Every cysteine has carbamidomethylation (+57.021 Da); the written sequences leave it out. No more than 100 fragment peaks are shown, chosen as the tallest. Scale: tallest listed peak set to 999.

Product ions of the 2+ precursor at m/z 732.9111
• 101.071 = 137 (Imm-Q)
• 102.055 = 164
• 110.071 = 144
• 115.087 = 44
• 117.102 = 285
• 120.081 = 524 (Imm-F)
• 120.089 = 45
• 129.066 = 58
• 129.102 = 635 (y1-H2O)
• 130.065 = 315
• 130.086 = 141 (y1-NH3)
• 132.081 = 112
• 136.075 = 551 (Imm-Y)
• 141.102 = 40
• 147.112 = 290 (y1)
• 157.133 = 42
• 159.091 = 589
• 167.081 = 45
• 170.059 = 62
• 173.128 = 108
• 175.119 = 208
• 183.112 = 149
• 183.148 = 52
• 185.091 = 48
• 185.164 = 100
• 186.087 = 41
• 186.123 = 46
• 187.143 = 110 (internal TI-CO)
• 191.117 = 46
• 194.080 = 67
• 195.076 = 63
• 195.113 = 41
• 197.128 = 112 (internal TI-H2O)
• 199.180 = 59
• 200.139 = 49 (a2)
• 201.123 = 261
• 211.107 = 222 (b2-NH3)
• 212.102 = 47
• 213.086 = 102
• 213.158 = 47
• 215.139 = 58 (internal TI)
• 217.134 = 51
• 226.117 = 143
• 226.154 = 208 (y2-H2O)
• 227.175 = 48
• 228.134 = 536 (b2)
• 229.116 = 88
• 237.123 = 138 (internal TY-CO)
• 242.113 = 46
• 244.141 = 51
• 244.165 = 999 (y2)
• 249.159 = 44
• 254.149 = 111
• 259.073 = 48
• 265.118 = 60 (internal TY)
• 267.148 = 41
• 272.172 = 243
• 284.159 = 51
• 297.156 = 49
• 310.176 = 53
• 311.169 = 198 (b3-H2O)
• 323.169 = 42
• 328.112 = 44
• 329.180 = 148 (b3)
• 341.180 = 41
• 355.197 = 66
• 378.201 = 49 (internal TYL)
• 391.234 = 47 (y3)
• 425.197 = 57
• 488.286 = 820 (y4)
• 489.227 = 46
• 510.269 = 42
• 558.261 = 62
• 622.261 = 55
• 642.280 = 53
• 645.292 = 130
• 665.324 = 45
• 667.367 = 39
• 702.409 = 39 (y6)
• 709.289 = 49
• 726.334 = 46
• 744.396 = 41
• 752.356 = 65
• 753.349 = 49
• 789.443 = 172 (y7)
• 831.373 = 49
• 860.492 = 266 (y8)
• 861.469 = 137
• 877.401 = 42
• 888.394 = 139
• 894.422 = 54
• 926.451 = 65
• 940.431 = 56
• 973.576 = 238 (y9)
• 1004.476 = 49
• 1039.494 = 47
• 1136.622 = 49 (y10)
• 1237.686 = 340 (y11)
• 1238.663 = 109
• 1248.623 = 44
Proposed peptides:
1. VQTYLASTIPFPK (confidence 0.99)
Modified residues: none | Formula: C70H109N15O19 | Precursor error: +3.6 ppm | Intensity explained: 53% | Organism: Mytilus edulis | Observed mass: 1463.808 Da | Order not shown by the fragments: V1-Q2, T8-I9

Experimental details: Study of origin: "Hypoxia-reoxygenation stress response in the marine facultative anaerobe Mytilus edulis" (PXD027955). Derived from Mytilus edulis. Digestion was done with trypsin. What were the spectra measured on? Q Exactive.